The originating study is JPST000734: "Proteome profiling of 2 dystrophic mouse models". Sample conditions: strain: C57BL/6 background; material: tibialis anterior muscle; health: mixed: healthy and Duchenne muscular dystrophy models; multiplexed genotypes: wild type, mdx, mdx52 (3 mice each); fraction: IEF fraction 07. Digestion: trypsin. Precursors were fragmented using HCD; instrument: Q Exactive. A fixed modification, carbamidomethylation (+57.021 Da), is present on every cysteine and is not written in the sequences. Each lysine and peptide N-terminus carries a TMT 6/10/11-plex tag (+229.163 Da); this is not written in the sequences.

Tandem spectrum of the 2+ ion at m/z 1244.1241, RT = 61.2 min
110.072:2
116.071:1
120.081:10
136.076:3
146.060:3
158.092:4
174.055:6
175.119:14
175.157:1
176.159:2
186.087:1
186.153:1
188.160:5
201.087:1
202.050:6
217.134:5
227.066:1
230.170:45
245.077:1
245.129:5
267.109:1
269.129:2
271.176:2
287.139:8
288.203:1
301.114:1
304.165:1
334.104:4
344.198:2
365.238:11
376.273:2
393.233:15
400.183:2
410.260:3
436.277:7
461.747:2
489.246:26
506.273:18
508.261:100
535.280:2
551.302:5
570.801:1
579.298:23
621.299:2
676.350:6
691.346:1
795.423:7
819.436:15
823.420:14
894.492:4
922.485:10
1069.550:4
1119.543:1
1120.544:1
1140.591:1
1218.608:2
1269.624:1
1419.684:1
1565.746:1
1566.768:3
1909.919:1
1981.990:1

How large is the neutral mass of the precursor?
It comes to 2486.234 Da, via (m/z − 1.00728) × 2.

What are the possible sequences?
YDAPFVFAEVNADVVDW[Dioxidation]IR
Assignment confidence: fairly high, 90%
Other contenders: n/a

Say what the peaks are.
{"120.081": "Imm-F", "136.076": "Imm-Y", "158.092": "y1-NH3", "175.119": "y1", "186.087": "int(NA)", "201.087": "int(AE)", "217.134": "int(PF-CO)", "230.170": "tag ion", "245.129": "int(PF)", "271.176": "y2-NH3", "288.203": "y2", "301.114": "int(NAD)", "334.104": "int(DW[Dioxidation])", "344.198": "int(PFV)", "365.238": "a1", "393.233": "b1", "400.183": "int(VNAD)", "489.246": "y3-NH3", "506.273": "y3", "508.261": "b2", "551.302": "a3", "579.298": "b3", "621.299": "y4", "676.350": "b4", "691.346": "int(PFVFAE)", "795.423": "a5", "819.436": "y6", "823.420": "b5", "894.492": "a6", "922.485": "b6", "1069.550": "b7", "1119.543": "y9", "1120.544": "y9 isotope", "1140.591": "b8", "1218.608": "y10", "1269.624": "b9", "1565.746": "y13", "1981.990": "b16"}

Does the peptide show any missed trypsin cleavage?
Missed sites: 0.

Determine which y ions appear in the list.
y1, y2, y3, y4, y6, y9, y10 and y13.

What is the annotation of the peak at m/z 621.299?
m/z 621.299 corresponds to y4, i.e. the last 4 residues (DWIR), charge 1+.

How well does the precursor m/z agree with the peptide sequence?
Taking 1244.1233 as the calculated m/z, the error equals +0.6 ppm.